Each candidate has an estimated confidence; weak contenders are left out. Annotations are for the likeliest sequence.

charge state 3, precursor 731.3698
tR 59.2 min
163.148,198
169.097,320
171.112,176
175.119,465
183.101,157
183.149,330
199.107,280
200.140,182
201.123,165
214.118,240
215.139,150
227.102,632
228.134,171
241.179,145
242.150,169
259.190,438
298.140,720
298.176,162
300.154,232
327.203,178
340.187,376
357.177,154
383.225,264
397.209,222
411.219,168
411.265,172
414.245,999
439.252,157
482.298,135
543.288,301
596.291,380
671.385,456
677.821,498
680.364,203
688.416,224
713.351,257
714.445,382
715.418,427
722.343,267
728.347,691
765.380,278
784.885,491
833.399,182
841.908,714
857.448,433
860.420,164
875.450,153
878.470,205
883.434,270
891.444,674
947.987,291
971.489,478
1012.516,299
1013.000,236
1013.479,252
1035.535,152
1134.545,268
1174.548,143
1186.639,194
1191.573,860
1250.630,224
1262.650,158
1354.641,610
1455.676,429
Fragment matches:
- 175.119: y1
- 414.245: y4
- 543.288: y5
- 671.385: y6
- 857.448: y8
- 971.489: y9
- 1134.545: y10
- 1191.573: y11
- 596.291: y11 2+
- 1354.641: y12
- 677.821: y12 2+
- 1455.676: y13
- 728.347: y13 2+
- 784.885: y14 2+
- 841.908: y15 2+
- 891.444: y16 2+
- 947.987: y17 2+
- 1012.516: y18 2+
- 169.097: b2
- 298.140: b3
- 411.219: b4
- 1174.548: y11-NH3
- 833.399: y15-NH3 2+
- 199.107: int. PE-CO
- 200.140: int. NL-CO
- 214.118: int. VN
- 215.139: int. LT
- 227.102: int. PE
- 228.134: int. NL
- 327.203: int. IVN
- 340.187: int. PEI
- 439.252: int. PEIV
Ranking:
1. APEIVNLTYGYNGEKEPAAR, probability 99%
Modified residues: none; Precursor error: -1.5 ppm; Backbone bonds with an ion: 15 of 19; Species: Segatella baroniae

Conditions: Organism: Segatella baroniae B14. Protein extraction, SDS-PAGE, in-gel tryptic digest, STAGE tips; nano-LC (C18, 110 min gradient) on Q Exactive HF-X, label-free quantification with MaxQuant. Experimental condition: strain: B14; material: cells; medium: M2-B. Cleaved with trypsin. Fragmentation: HCD.